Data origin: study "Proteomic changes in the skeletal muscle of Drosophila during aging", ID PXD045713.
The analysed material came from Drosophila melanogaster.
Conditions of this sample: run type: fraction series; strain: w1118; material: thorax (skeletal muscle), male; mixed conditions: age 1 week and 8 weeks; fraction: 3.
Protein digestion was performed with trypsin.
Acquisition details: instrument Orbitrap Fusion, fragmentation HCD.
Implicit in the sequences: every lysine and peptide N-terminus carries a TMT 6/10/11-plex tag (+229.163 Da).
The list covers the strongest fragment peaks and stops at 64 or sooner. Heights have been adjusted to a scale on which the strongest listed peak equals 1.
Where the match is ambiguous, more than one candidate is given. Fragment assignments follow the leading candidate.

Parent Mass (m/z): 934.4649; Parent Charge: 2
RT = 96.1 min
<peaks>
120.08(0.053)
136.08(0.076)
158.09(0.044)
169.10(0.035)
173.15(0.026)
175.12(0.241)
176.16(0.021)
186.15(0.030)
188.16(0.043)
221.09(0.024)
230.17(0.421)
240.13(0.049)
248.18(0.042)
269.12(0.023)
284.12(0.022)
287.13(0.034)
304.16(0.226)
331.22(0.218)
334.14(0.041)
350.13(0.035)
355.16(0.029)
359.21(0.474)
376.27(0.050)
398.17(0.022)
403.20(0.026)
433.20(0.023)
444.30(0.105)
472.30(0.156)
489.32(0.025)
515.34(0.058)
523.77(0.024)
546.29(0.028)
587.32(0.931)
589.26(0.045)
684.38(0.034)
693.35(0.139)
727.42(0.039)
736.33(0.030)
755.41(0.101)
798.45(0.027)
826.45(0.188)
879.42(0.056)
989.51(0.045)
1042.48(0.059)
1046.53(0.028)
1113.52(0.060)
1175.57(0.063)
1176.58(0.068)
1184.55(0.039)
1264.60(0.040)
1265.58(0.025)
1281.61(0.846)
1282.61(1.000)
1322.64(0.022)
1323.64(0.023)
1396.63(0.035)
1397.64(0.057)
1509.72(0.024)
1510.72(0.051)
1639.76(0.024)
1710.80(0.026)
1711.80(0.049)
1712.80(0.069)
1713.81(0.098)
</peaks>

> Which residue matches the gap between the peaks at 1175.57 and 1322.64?
Spacing 147.07 -> phenylalanine (F), residue mass 147.07.

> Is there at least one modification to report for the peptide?
None to report.

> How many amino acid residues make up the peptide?
14 residues long.

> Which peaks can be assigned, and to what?
  175.12 y_1
  304.16 y_2
  433.20 y_3
  546.29 y_4
  693.35 y_5
  879.42 y_7
  1042.48 y_8
  1113.52 y_9
  1184.55 y_10
  1281.61 y_11
  1396.63 y_12
  1509.72 y_13
  359.21 b_1
  472.30 b_2
  587.32 b_3
  684.38 b_4
  755.41 b_5
  826.45 b_6
  989.51 b_7
  1046.53 b_8
  1175.57 b_9
  1322.64 b_10
  158.09 y_1-17
  287.13 y_2-17
  331.22 a_1
  444.30 a_2
  727.42 a_5
  798.45 a_6
  169.10 int(PA)
  221.09 int(YG)
  240.13 int(PAA)
  284.12 int(DPA)
  334.14 int(GEF)
  350.13 int(YGE)
  355.16 int(DPAA)
  403.20 int(PAAY)
  589.26 int(PAAYGE)
  120.08 imm. F
  136.08 imm. Y
  230.17 tag ion
  1176.58 b_9 M+1
  1282.61 y_11 M+1
  1323.64 b_10 M+1
  1397.64 y_12 M+1

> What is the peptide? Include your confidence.
EIDPAAYGEFLEER [0.99]

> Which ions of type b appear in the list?
b1, b2, b3, b4, b5, b6, b7, b8, b9 and b10.

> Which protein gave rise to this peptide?
Large ribosomal subunit protein uL11m (mRpL11, Q9VFJ2), residues 160 to 173.